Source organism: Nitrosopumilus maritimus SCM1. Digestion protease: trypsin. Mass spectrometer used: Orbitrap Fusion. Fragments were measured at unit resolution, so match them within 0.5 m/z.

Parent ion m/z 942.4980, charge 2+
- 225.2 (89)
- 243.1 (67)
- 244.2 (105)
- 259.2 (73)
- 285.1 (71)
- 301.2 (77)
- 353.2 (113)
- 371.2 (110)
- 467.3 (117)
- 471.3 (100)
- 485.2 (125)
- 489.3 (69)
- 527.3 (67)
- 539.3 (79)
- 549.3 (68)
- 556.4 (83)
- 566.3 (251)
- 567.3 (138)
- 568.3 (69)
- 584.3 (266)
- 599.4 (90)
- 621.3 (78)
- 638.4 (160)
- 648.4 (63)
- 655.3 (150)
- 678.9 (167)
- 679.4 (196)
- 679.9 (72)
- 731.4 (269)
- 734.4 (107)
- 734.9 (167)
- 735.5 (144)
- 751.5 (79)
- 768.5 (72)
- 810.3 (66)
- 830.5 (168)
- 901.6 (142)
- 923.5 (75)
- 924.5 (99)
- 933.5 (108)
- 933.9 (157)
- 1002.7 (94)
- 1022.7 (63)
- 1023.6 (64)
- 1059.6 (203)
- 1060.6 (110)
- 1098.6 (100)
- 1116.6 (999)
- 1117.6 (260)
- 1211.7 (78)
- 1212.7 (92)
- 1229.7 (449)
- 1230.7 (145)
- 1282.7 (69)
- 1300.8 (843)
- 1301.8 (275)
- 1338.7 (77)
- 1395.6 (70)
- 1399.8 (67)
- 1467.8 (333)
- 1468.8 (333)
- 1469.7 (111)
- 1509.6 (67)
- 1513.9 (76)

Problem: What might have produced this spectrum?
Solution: ELQNVALGGTAVGSGANTPK (99%)

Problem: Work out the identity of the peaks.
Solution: 1116.6 y13, 1300.8 y15, 1229.7 y14, 1301.8 y15 M+1, 731.4 y8, 584.3 b5, 1117.6 y13 M+1, 566.3 b5-H2O, 1059.6 y12, 830.5 y9, 638.4 b6-NH3, 655.3 b6, 1230.7 y14 M+1, 901.6 y10, 485.2 b4, 467.3 b4-H2O, 353.2 b3-H2O, 1060.6 y12 M+1, 371.2 b3, 933.5 parent-H2O^2+, 244.2 y2, 1098.6 y13-H2O, 1002.7 y11, 1212.7 y14-NH3, 225.2 b2-H2O, 556.4 a5, 751.5 b7-NH3, 1211.7 y14-H2O, 1513.9 y17, 768.5 b7, 1282.7 y15-H2O, 1399.8 y16, 243.1 b2

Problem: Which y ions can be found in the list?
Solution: y2, y8, y9, y10, y11, y12, y13, y14, y15, y16 and y17.

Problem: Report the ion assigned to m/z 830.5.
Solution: The peak at m/z 830.5 is y9: the last 9 residues (VGSGANTPK), charge 1+.

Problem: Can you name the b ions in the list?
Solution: b2, b3, b4, b5, b6 and b7.